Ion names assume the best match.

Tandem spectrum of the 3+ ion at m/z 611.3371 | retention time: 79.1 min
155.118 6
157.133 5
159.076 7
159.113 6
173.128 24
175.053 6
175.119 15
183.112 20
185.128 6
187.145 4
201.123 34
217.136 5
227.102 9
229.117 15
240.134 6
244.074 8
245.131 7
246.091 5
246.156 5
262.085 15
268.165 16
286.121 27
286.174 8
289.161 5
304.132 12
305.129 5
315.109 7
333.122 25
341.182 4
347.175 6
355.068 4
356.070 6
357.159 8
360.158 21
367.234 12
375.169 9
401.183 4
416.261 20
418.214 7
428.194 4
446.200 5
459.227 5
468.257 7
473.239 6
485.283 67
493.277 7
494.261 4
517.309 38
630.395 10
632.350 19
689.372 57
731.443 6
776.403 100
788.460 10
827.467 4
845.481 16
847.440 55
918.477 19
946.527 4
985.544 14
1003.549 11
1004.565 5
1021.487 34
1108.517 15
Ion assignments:
175.119 y1
201.123 a2
229.117 b2
246.156 y2
360.158 b3
416.261 y4
459.227 int(DMLV)
473.239 b4
493.277 y11-H2O 2+
517.309 y5
630.395 y6
731.443 y7
788.460 y8
827.467 y9-H2O
845.481 y9
946.527 y10
985.544 y11-H2O
1003.549 y11
Possible sequences:
- LDMLVASVGTGGTITGIAR - 99%
Mods: none
Elemental formula: C78H138N22O26S
Calculated mass: 1830.9873 Da
Mass error: +1.2 ppm
Explained intensity: 26%
Protein match: Cystathionine beta-synthase (CBS, P35520)
Precursor neutral mass: 1830.989 Da
Order taken from the database: L1-D2, V5-V8, G16-I17

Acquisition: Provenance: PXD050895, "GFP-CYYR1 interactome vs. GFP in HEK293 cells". The analysed material came from Homo sapiens. Sample conditions: strain: HEK293; material: cell lysate; extract: GFP-Trap affinity pull-down. Peptides were produced with trypsin as the protease. Data were collected with HCD fragmentation on Q Exactive HF-X.